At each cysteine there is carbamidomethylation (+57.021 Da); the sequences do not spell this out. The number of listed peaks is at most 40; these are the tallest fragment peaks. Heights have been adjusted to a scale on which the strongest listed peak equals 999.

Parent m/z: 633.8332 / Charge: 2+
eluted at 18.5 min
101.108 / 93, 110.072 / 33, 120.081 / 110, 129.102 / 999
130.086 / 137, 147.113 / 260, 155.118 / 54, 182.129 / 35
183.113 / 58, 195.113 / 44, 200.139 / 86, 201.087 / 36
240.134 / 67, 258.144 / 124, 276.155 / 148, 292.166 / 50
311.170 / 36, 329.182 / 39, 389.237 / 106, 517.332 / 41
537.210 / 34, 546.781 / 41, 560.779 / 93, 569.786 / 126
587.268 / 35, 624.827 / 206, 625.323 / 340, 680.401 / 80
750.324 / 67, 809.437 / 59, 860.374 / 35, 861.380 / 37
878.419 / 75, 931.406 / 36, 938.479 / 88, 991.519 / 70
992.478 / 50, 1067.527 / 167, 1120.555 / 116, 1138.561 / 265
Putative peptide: KAEEEYKLEK (prob. 0.99)
Mods: none | Molecular formula: C56H91N13O20 | Precursor mass error: +1.2 ppm | Explained intensity: 88% | Cleavages seen: 9 of 9 | Protein: Rho-associated protein kinase 1 (ROCK1, Q13464) | Protein positions: 968-977 | Neutral mass: 1265.652 Da | Order taken from the database: none
Annotation:
101.108  a1
129.102  y1-H2O
130.086  y1-NH3
147.113  y1
182.129  b2-H2O
183.113  b2-NH3
200.139  b2
201.087  internal-AE
258.144  y2-H2O
276.155  y2
292.166  internal-YK
311.170  b3-H2O
329.182  b3
389.237  y3
517.332  y4
560.779  b9++
569.786  y9++
587.268  b5
624.827  p-H2O++
625.323  p-NH3++
680.401  y5
750.324  b6
809.437  y6
878.419  b7
938.479  y7
991.519  b8
1067.527  y8
1120.555  b9
1138.561  y9

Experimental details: This one is from Homo sapiens. Sample conditions: material: peripheral blood mononuclear cell nuclear extract; treatment: none (nuclear proteome); extract: nuclear extract, FASP digest; method: label-free, SAX fractionation; fraction: SAX pH 8. Protein digestion was performed with trypsin. The fragmentation method was HCD.